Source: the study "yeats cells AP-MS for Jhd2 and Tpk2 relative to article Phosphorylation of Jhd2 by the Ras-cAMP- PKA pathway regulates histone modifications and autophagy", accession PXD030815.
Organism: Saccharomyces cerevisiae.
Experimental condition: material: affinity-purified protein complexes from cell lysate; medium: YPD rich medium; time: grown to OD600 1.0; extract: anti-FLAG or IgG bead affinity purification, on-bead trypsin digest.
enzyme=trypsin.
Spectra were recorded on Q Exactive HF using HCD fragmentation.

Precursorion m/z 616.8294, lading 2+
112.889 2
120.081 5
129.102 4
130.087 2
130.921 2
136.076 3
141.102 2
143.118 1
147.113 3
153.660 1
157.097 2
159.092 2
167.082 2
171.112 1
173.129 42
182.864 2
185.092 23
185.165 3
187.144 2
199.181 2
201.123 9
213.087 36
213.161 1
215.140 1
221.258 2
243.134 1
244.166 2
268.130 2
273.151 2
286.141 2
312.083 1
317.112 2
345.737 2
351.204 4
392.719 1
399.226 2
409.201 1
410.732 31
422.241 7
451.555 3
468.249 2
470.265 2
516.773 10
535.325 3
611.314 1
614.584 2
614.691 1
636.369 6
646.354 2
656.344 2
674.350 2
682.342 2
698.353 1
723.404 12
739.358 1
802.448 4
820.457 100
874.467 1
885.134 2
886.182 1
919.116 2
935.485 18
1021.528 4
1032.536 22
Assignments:
  120.081 imm(F)
  129.102 y1-H2O
  130.087 y1-NH3
  147.113 y1
  157.097 internal-PS-CO
  167.082 internal-PS-H2O
  173.129 a2
  185.092 internal-PS
  187.144 internal-TL-CO
  201.123 b2
  213.087 internal-PD
  215.140 internal-TL
  268.130 internal-PST-H2O
  286.141 internal-PST
  351.204 y3
  399.226 internal-PSTL
  410.732 y8(2+)
  422.241 y4
  468.249 y9(2+)
  470.265 internal-PSTLA
  516.773 y10(2+)
  535.325 y5
  636.369 y6
  723.404 y7
  802.448 y8-H2O
  820.457 y8
  935.485 y9
  1032.536 y10
Peptide: SLPDPSTLAGFK
Assignment confidence: very strong, 99%
Elemental formula: C56H89N13O18
Mass error: -0.5 ppm
Explained intensity: 85%
Bonds covered: 9 of 11
Protein: Ubiquitin-activating enzyme E1 1 (UBA1, P22515)
Taxon: Saccharomyces cerevisiae